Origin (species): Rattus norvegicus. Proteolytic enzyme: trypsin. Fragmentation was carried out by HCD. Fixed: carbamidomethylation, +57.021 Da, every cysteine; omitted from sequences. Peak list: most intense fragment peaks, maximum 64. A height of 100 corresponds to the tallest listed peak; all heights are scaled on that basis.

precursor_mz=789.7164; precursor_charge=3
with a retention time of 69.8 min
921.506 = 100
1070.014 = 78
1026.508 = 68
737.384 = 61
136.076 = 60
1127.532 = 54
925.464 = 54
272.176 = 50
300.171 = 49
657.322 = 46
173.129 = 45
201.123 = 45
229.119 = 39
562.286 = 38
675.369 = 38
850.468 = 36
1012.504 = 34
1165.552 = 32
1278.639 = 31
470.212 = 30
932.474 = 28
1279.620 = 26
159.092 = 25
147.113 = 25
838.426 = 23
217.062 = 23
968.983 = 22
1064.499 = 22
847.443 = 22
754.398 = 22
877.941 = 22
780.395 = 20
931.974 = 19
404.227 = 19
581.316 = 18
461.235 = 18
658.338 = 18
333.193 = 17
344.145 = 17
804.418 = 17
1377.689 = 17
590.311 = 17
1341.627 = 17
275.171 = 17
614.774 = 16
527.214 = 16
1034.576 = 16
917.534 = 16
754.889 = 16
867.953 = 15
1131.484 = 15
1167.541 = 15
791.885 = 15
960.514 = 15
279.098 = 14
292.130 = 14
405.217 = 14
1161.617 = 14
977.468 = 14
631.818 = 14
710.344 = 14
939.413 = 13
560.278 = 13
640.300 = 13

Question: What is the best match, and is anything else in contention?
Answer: LDDSSDQVRDPITSYLTGEAGK (confidence 0.99)

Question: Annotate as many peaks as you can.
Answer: 147.113 y1 +K; 275.171 y3 +AG; 461.235 y5 +GE; 562.286 y6 +T; 675.369 y7 +L; 838.426 y8 +Y; 925.464 y9 +S; 1026.508 y10 +T; 754.398 y14(2+); 867.953 y16(2+) +QV; 968.983 y18(2+) +SD; 1012.504 y19(2+) +S; 1070.014 y20(2+) +D; 1127.532 y21(2+) +D; 229.119 b2 +LD; 344.145 b3 +D; 1131.484 b10; 614.774 b11(2+) +P; 1341.627 b12 +I; 658.338 y7-NH3; 201.123 a2; 136.076 Y immonium